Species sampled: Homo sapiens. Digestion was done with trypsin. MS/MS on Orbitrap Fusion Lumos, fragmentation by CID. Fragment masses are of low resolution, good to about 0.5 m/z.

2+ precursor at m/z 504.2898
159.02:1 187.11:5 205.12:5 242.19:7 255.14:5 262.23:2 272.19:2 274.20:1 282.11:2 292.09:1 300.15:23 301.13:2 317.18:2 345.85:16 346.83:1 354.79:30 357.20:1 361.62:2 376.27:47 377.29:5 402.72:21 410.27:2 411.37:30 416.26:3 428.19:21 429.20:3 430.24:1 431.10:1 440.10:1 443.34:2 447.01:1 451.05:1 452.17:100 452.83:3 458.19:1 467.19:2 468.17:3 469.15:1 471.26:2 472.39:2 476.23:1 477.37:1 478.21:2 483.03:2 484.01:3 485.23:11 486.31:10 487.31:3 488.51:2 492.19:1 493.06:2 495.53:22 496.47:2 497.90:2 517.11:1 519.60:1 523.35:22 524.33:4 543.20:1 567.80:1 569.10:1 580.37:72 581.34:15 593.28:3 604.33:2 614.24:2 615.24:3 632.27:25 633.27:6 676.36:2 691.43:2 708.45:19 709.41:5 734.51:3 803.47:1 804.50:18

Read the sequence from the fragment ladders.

The precursor sits at m/z 504.2898 with charge 2+, so the neutral mass is 1006.565 Da.

y series, C-terminal end first, starting from the mass of water plus a proton (19.018):
y1 376.27: +357.25 = K(+229.16)
y2 523.35: +147.08 = F
y3 580.37: +57.02 = G
y4 708.45: +128.08 = Q
From the last y ion to the whole peptide (MH+): 299.12 = a gap (could be L/I + W, in either order)

The b ladder begins at 1.007 (a proton) and is read from the N-terminus:
b 187.11: +186.10 = a gap (could be W, or A + D, or E + G, or S + V, in either order)
b 300.15: +113.04 = L/I
b 428.19: +128.04 = Q
b 485.23: +57.04 = G
b 632.27: +147.04 = F
Whole peptide (MH+, less water) minus the last b ion: 357.29 = K(+229.16)

Result: <gap 186.10>LQGFK(tmt), incomplete where a mass is shown. Read L as L or I.

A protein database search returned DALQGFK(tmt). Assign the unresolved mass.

- DA: calculated 186.064, observed 186.10
The whole peptide comes to 1006.565 Da, against 1006.565 measured.

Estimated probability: 0.99
Marked peaks: 187.11 b2, 272.19 a3, 282.11 b3-H2O, 300.15 b3, 354.79 y4++, 376.27 y1, 377.29 y1 M+1, 411.37 y5++, 428.19 b4, 429.20 b4 M+1, 468.17 b5-NH3, 469.15 b5-NH3 M+1, 485.23 b5, 495.53 p-H2O++, 523.35 y2, 524.33 y2 M+1, 580.37 y3, 581.34 y3 M+1, 614.24 b6-H2O, 615.24 b6-NH3, 632.27 b6, 633.27 b6 M+1, 708.45 y4, 709.41 y4 M+1, 804.50 y5-NH3